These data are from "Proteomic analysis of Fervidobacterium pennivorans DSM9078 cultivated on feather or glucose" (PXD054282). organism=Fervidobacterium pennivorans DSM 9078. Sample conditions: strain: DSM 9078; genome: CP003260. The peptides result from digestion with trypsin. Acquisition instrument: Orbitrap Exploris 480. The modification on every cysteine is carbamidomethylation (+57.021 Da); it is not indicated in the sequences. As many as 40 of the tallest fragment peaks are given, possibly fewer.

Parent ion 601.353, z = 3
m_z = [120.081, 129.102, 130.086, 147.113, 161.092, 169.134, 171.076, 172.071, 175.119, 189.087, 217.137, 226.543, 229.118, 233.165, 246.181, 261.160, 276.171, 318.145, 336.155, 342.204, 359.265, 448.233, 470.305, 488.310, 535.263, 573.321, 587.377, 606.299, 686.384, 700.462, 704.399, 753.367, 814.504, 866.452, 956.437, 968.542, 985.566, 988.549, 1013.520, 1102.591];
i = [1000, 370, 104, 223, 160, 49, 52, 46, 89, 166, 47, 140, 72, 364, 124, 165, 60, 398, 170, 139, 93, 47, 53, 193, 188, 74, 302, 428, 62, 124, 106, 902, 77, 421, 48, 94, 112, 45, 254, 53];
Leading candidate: IFKVDTLGNNLVELVK (near certain, 99%)
Formula: C83H140N20O24
Protein match: DUF4340 domain-containing protein (Ferpe_0548, H9UAZ2)
Neutral mass: 1801.037 Da
Order not shown by the fragments: I1-F2, K3-T6, G8-N9
Annotated peaks: 147.113 -> y1 | 246.181 -> y2 | 359.265 -> y3 | 488.310 -> y4 | 587.377 -> y5 | 700.462 -> y6 | 814.504 -> y7 | 985.566 -> y9 | 261.160 -> b2 | 704.399 -> b6 | 988.549 -> b9 | 1102.591 -> b10 | 129.102 -> y1-18 | 130.086 -> y1-17 | 968.542 -> y9-17 | 686.384 -> b6-18 | 233.165 -> a2 | 172.071 -> GN internal | 229.118 -> VE internal | 276.171 -> FK internal | 342.204 -> LVE internal | 120.081 -> Imm-F
Likely also present: TSFLFASWSR [z=2] - 175.119 -> y1 | 189.087 -> b2 | 336.155 -> b3 | 448.233 -> y3 | 535.263 -> y4 | 606.299 -> y5 | 753.367 -> y6 | 866.452 -> y7 | 1013.520 -> y8